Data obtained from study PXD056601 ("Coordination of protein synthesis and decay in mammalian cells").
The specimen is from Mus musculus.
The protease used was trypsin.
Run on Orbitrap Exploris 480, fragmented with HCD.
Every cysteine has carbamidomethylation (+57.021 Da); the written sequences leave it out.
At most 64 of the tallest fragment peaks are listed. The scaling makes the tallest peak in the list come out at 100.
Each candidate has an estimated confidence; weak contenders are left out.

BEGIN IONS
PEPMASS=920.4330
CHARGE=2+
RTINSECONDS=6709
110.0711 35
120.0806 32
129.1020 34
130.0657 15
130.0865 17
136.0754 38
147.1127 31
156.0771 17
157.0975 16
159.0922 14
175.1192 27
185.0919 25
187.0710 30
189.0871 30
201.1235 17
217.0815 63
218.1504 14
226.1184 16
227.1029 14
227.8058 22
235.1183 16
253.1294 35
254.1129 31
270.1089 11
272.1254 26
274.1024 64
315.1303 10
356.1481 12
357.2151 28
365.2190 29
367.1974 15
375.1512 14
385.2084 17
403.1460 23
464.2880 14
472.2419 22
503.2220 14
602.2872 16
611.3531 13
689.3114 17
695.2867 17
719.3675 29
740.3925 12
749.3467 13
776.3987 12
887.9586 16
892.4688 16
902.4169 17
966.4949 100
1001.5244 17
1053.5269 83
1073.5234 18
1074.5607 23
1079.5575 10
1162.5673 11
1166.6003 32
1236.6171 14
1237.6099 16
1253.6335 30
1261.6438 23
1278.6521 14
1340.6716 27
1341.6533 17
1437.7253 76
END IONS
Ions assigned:
- y(1) +K, 147.11
- y(2) +A, 218.15
- y(3) +F, 365.22
- y(4) +V, 464.29
- y(5) +F, 611.35
- y(6) +E, 740.39
- y(8) +PE, 966.49
- y(9) +S, 1053.53
- y(10) +L, 1166.60
- y(11) +S, 1253.63
- y(12) +S, 1340.67
- y(13) +P, 1437.73
- y(13)^2, 719.37
- b(2) +SE, 217.08
- b(3) +G, 274.10
- b(4) +E, 403.15
- y(1)-18, 129.10
- y(1)-17, 130.09
- y(2)-17, 201.12
- y(11)-17, 1236.62
- a(2), 189.09
- a(4), 375.15
- internal-PS-28, 157.10
- internal-PS, 185.09
- internal-EG, 187.07
- internal-EP, 227.10
- internal-PSS-18, 254.11
- internal-PSS, 272.13
- internal-PEE, 356.15
- internal-PSSL, 385.21
- internal-PSSLS, 472.24
- internal-PEEFVF, 749.35
- immonium F, 120.08
- y(11)-17+i, 1237.61
Rank 1: SEGEPSSLSPEEFVFAK
Reliability: 99%
Molecular formula: C82H122N18O30
Calculated monoisotopic mass: 1838.8574 Da
Precursor mass error: -3.2 ppm
Matched intensity: 65%
Organism: Mus musculus
Neutral mass: 1838.851 Da
Residues the ladder does not order: S1-E2, P10-E11